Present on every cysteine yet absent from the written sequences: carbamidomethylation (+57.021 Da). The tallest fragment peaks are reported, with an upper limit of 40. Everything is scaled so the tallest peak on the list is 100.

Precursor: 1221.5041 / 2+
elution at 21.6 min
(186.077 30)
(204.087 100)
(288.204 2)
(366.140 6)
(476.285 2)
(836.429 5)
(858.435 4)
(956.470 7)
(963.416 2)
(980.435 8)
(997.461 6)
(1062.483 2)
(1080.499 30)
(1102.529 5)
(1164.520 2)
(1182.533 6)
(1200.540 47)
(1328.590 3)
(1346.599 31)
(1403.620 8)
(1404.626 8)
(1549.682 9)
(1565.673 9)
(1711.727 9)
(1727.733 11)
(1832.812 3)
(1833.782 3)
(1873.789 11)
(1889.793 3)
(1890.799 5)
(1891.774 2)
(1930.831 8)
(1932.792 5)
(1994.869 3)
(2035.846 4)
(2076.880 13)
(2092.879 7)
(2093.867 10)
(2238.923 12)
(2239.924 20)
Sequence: unidentified

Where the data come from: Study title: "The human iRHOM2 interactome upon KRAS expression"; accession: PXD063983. The sample is from Homo sapiens. The sample: material: cells (anti-HA immunoprecipitate); genotype: empty vector; treatment: KRAS G12V expression; medium: DMEM high glucose with 10% FBS; extract: anti-HA pull-down, on-bead tryptic digest. Digestion protease: trypsin. Instrument: Q Exactive; fragmentation: HCD.